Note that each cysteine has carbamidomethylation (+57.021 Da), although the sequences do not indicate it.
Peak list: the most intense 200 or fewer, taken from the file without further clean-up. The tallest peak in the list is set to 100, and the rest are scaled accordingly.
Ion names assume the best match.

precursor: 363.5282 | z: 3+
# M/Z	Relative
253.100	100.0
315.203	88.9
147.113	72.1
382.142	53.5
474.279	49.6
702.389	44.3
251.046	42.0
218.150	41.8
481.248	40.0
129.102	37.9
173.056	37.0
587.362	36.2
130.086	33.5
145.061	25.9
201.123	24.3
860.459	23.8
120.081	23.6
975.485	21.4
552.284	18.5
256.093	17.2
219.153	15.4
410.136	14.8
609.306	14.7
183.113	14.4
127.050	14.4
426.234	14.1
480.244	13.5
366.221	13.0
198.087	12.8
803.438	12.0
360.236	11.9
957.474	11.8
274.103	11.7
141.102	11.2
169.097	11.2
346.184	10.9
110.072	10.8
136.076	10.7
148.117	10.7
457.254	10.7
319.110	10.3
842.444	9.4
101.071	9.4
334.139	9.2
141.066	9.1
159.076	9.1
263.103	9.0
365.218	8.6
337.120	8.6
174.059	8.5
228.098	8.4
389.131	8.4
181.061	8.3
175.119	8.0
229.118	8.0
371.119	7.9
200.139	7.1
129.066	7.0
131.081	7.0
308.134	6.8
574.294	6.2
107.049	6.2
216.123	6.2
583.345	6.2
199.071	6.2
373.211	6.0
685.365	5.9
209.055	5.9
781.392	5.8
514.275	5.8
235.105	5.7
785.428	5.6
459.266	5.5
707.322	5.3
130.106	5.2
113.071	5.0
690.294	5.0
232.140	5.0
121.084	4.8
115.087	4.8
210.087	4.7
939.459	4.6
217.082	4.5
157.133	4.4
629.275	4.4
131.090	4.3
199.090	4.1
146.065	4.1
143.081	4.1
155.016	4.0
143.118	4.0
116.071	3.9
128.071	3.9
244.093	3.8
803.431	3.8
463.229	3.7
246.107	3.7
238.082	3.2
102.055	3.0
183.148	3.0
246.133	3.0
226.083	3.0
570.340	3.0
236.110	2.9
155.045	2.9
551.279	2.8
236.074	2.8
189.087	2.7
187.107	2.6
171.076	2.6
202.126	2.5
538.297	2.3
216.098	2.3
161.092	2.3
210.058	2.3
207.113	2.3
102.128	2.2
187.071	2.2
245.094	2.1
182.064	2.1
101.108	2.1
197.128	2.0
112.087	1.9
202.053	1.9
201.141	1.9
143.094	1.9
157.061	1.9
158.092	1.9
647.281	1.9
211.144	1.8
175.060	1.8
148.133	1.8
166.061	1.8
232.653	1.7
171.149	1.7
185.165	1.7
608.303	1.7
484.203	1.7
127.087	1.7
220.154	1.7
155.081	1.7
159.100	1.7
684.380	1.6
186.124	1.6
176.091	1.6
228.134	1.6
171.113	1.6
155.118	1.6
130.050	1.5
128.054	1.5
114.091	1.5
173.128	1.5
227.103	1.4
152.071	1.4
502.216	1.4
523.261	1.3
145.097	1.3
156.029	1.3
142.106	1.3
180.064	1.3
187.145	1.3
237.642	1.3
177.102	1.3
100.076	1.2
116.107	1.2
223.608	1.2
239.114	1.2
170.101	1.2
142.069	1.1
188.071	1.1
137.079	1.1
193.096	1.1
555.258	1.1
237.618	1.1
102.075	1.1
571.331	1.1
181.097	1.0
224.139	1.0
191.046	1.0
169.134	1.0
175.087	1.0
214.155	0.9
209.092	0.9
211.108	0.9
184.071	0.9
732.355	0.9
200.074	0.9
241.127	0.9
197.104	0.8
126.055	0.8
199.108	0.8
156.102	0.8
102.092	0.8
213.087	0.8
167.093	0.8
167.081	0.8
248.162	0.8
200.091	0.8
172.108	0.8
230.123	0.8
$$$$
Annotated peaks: y1 +K = 147.113, y3 +GR = 360.236, y4 +N = 474.279, y4++ = 237.642, y5 +I = 587.362, y6 +D = 702.389, y7 +T = 803.438, y8 +G = 860.459, y9 +D = 975.485, b2 +LD = 229.118, b5 +GTD = 502.216, y1-H2O = 129.102, y1-NH3 = 130.086, y3-NH3++ = 172.108, y4-NH3 = 457.254, y5-NH3 = 570.340, y6-H2O = 684.380, y6-NH3 = 685.365, y7-H2O = 785.428, y8-H2O = 842.444, y9-H2O = 957.474, b2-H2O = 211.108, b5-H2O = 484.203, a2 = 201.123, internal-DGT-H2O = 256.093, internal-DGT = 274.103, internal-DGTD = 389.131, imm(K) = 101.108, imm(R-NH3) = 112.087, y1-H2O M+1 = 130.106, y1-NH3 M+1 = 131.090, y1 M+1 = 148.117, a2 M+1 = 202.126, b2 M+1 = 230.123
Putative IDs: {"LDGTDINGRK": "50%", "LDGTDLNGRK": "50%"}

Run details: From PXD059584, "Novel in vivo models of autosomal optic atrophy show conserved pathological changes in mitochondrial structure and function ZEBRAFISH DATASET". Species of origin: Danio rerio. Experimental condition: material: larval heads. The peptides result from digestion with trypsin. Instrument of acquisition: Q Exactive. Multiply charged fragments may be listed at their singly charged m/z, since the data were charge-deconvoluted.